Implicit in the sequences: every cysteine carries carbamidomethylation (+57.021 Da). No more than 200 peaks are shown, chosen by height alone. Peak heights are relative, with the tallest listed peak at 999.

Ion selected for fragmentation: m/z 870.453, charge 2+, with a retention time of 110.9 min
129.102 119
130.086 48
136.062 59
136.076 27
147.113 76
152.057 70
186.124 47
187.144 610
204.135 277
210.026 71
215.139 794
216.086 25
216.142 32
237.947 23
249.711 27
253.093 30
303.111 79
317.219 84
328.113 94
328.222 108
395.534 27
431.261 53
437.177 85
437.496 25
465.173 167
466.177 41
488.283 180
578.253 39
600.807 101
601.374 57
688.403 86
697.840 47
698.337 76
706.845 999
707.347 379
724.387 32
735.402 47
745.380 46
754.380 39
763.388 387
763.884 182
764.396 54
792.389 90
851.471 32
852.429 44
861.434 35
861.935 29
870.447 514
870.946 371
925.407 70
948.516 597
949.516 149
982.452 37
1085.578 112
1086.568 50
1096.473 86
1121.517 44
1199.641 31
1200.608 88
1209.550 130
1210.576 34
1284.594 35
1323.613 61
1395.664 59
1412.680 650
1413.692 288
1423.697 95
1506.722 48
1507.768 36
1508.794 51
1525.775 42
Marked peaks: 147.113 -> y1, 204.135 -> y2, 317.219 -> y3, 431.261 -> y4, 488.283 -> y5, 601.374 -> y6, 688.403 -> y7, 851.471 -> y8, 948.516 -> y9, 1085.578 -> y10, 1200.608 -> y11, 600.807 -> y11++, 1412.680 -> y13, 706.845 -> y13++, 1525.775 -> y14, 763.388 -> y14++, 215.139 -> b2, 328.222 -> b3, 792.389 -> b7, 1423.697 -> b13, 129.102 -> y1-H2O, 130.086 -> y1-NH3, 186.124 -> y2-H2O, 1395.664 -> y13-NH3, 697.840 -> y13-H2O++, 698.337 -> y13-NH3++, 1507.768 -> y14-H2O, 754.380 -> y14-H2O++, 1121.517 -> b10-H2O, 187.144 -> a2, 764.396 -> a7, 253.093 -> int DH, 328.113 -> int PDD, 465.173 -> int PDDH, 136.076 -> Y immonium, 216.142 -> b2 13C, 466.177 -> int PDDH 13C, 707.347 -> y13++ 13C, 763.884 -> y14++ 13C, 949.516 -> y9 13C, 1413.692 -> y13 13C
Best match: TILPDDHPYSIGNLGK
Chance of being right: 0.99
Other candidates: none in contention
Modifications: none; Chemical formula: C78H122N20O25; Cleavages seen: 13 of 15; Order taken from the database: T1-I2, P4-D5

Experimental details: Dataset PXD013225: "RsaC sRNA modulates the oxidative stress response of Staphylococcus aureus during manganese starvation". Source species: Staphylococcus aureus. Sample details: material: cytoplasmic proteins; method: label-free nanoLC-MS/MS. Enzymatic digestion was performed using trypsin.